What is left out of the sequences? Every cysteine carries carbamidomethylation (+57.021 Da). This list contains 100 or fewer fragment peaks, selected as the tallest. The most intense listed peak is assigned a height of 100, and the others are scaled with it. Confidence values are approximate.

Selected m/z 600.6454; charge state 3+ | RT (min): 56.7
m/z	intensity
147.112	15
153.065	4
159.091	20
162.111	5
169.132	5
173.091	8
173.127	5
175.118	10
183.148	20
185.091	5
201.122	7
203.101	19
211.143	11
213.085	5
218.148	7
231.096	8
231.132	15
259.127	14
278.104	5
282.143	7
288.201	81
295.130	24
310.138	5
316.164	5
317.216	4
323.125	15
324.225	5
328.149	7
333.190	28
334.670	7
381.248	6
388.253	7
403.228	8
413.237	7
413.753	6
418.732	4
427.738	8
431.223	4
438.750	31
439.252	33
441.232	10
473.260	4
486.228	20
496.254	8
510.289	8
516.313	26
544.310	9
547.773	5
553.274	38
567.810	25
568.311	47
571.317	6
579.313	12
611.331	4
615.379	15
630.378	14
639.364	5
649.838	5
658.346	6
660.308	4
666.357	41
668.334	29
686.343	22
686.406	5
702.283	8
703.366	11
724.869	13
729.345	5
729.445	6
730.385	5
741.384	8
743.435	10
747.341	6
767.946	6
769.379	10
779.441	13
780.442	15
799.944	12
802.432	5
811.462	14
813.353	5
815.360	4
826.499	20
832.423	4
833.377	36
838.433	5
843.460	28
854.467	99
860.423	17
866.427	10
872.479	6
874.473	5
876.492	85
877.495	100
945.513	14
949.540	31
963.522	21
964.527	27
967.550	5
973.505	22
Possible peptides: {"ERAEISM[Oxidation]LE[Dehydrated]GAVLDIR": "90%"}
Mods: oxidation on M7 and dehydration on E9
Error: -5.8 ppm
Backbone bonds with an ion: 10 of 15
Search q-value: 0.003
From protein: Glutathione S-transferase class-mu 26 kDa isozyme (P08515)
Position in protein: 88-103
Neutral mass: 1798.914 Da
Residues the ladder does not order: E1-E4, I5-S6, G10-A11
Fragment assignments:
175.118,y1
288.201,y2
403.228,y3
516.313,y4
615.379,y5
743.435,y7
854.467,y8
427.738,y8(2+)
967.550,y9
486.228,b4
686.343,b6
833.377,b7
418.732,y8-H2O(2+)
949.540,y9-H2O
668.334,b6-H2O
334.670,b6-H2O(2+)
769.379,b7-CH4SO
815.360,b7-H2O
658.346,a6
579.313,prec-CH4SO(3+)
282.143,internal LE[Dehydrated]G

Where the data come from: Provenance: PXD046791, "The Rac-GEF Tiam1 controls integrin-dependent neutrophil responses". Taxonomy: Mus musculus. Conditions of this sample: material: neutrophils; treatment: fMLP; bait GST-Rac1-G15A; extract: GST-Rac1-G15A pull-down, high-pH reversed-phase fractions. Cleaved with trypsin. Instrument used: Orbitrap Fusion Lumos. Fragmentation used: HCD.